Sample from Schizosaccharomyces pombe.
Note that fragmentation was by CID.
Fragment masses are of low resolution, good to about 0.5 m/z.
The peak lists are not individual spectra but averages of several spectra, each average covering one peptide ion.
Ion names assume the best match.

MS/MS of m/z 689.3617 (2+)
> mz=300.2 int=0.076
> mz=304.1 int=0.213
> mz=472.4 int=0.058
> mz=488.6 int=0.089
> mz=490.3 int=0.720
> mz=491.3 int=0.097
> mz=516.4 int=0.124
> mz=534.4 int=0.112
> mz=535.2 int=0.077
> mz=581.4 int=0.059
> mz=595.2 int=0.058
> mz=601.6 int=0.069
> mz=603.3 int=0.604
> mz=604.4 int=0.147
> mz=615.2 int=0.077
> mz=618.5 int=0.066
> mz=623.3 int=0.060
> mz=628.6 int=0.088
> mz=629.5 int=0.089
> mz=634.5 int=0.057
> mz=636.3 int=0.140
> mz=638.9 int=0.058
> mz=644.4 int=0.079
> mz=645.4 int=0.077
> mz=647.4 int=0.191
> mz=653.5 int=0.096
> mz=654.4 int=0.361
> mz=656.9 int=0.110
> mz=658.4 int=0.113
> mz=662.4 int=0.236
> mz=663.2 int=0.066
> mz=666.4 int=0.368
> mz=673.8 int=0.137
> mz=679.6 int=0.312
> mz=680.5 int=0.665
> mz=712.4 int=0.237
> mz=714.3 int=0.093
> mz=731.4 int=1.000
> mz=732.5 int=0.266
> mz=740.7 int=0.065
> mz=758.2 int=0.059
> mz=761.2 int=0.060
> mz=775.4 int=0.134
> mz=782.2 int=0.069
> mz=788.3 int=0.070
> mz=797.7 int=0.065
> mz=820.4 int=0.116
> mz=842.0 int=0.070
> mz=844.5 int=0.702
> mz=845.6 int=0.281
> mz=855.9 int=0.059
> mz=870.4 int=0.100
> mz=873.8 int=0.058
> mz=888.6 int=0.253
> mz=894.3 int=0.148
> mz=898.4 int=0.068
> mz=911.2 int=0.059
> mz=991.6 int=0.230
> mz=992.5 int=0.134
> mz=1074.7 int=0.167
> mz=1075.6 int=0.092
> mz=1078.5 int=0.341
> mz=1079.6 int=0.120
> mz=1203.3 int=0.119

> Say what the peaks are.
ion	m/z
y2	304.1
y3	490.3
y4	603.3
y5	731.4
y6	844.5
y7	991.6
y8	1078.5
b3	300.2
b5	534.4
b6	647.4
b7	775.4
b8	888.6
b9	1074.7
y3-H2O	472.4
p-H2O^2+	680.5
y3 iso1	491.3
y4 iso1	604.4
y5 iso1	732.5
y6 iso1	845.6
y7 iso1	992.5
b9 iso1	1075.6
y8 iso1	1079.6

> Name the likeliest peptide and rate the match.
LGESFIQLWER (99%)

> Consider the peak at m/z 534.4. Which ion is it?
The peak at m/z 534.4 is b5: the first 5 residues (LGESF), charge 1+.